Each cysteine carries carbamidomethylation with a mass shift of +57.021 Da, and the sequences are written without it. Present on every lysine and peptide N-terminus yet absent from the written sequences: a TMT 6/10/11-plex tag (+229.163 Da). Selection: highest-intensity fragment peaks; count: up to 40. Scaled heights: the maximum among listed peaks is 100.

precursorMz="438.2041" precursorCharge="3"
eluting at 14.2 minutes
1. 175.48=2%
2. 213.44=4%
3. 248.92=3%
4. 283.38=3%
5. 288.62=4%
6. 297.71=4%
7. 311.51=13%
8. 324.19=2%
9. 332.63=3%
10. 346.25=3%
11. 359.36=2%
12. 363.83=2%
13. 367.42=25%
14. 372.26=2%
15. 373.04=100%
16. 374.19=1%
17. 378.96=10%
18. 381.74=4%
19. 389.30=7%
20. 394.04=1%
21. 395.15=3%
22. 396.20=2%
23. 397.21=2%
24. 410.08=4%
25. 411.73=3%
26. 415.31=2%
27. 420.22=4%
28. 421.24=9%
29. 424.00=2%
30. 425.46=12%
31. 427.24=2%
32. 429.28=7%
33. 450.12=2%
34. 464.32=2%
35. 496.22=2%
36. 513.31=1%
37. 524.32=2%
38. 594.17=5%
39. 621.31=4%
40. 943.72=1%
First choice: S[Phospho]QS[Phospho]PVHLR, very strong
PTMs: phosphorylation on S1 and phosphorylation on S3 | Formula: C47[13C]4H88N15[15N]O20P2 | Explained intensity: 16% | Bonds covered: 4 of 7 | Observed mass: 1311.590 Da | Residues whose order the peaks leave open: Q2-S3, H6-R8
Peak annotations:
1. 175.48=2% [?]
2. 213.44=4% [y3++]
3. 248.92=3% [?]
4. 283.38=3% [?]
5. 288.62=4% [?]
6. 297.71=4% [?]
7. 311.51=13% [y5++]
8. 324.19=2% [?]
9. 332.63=3% [?]
10. 346.25=3% [?]
11. 359.36=2% [?]
12. 363.83=2% [?]
13. 367.42=25% [?]
14. 372.26=2% [?]
15. 373.04=100% [?]
16. 374.19=1% [?]
17. 378.96=10% [?]
18. 381.74=4% [?]
19. 389.30=7% [?]
20. 394.04=1% [?]
21. 395.15=3% [?]
22. 396.20=2% [?]
23. 397.21=2% [b1+]
24. 410.08=4% [y7-H3PO4++]
25. 411.73=3% [?]
26. 415.31=2% [?]
27. 420.22=4% [?]
28. 421.24=9% [?]
29. 424.00=2% [?]
30. 425.46=12% [y3+]
31. 427.24=2% [?]
32. 429.28=7% [?]
33. 450.12=2% [?]
34. 464.32=2% [b6-H3PO4++]
35. 496.22=2% [?]
36. 513.31=1% [?]
37. 524.32=2% [y4+]
38. 594.17=5% [?]
39. 621.31=4% [y5+]
40. 943.72=1% [?]

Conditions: Species: Homo sapiens. Experimental condition: strain: HEK293T; material: cells; extract: phosphopeptide enrichment (Fe-NTA); fraction: 2. Digestion enzyme: trypsin. Data were collected with CID fragmentation on Orbitrap Fusion Lumos. Low-resolution MS/MS; allow 0.5 m/z on fragment masses.